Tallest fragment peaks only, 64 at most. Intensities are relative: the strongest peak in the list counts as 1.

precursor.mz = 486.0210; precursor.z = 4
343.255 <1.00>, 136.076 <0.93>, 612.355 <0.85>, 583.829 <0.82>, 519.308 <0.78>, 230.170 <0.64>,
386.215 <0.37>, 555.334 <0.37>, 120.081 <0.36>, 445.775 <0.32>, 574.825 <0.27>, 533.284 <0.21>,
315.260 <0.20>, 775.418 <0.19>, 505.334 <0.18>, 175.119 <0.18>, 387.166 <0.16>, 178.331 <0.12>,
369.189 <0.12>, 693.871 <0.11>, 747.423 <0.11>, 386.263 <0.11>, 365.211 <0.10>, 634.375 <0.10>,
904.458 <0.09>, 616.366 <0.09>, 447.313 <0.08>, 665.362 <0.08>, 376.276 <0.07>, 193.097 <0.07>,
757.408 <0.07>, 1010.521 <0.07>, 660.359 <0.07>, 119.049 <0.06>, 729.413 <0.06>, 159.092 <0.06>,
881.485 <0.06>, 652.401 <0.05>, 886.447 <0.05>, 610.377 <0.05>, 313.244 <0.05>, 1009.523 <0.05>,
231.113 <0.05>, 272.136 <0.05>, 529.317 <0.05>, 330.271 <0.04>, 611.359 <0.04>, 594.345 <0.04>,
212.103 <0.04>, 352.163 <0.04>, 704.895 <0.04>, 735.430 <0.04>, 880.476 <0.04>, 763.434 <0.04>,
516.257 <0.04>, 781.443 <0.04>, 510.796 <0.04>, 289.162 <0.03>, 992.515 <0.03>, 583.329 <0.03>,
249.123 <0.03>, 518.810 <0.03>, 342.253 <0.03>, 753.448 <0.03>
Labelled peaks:
175.119  y(1)+
289.162  y(2)+
386.215  y(3)+
533.284  y(4)+
445.775  y(5)++
519.308  y(6)++
583.829  y(7)++
665.362  y(8)++
693.871  y(9)++
343.255  b(1)+
555.334  b(3)+
612.355  b(4)+
775.418  b(5)+
904.458  b(6)+
704.895  b(8)++
272.136  y(2)-NH3+
369.189  y(3)-NH3+
516.257  y(4)-NH3+
510.796  y(6)-NH3++
574.825  y(7)-H2O++
594.345  b(4)-H2O+
757.408  b(5)-H2O+
886.447  b(6)-H2O+
315.260  a(1)+
747.423  a(5)+
212.103  internal-PN
505.334  internal-FK[TMT6plex]
616.366  internal-EFK[TMT6plex]-H2O
634.375  internal-EFK[TMT6plex]
652.401  internal-FK[TMT6plex]F
781.443  internal-EFK[TMT6plex]F
120.081  imm F
136.076  imm Y
230.170  tag ion
Peptide: [TMT6plex]-LPDGYEFK[TMT6plex]FPNR
Match confidence: secure
Competing matches: none in contention
Mods: a TMT 6/10/11-plex tag on the N-terminus and a TMT 6/10/11-plex tag on K8
Theoretical neutral mass: 1940.0562 Da
Precursor mass error: -0.7 ppm
Intensity explained: 83%
Cleavages seen: 10 of 11
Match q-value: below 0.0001
Taxon: Homo sapiens
Observed mass: 1940.055 Da

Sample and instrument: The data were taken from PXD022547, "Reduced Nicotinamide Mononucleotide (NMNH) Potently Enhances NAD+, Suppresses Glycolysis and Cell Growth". Source organism: Homo sapiens. Proteins extracted in 8 M urea, reduced, alkylated, trypsin digested 14 h, TMT sixplex labelled, pooled, desalted, HPLC fractionated; nano-LC-MS/MS on Orbitrap Fusion Lumos in data-dependent acquisition. Proteolytic enzyme: trypsin. Spectra were recorded on Orbitrap Fusion Lumos using HCD fragmentation.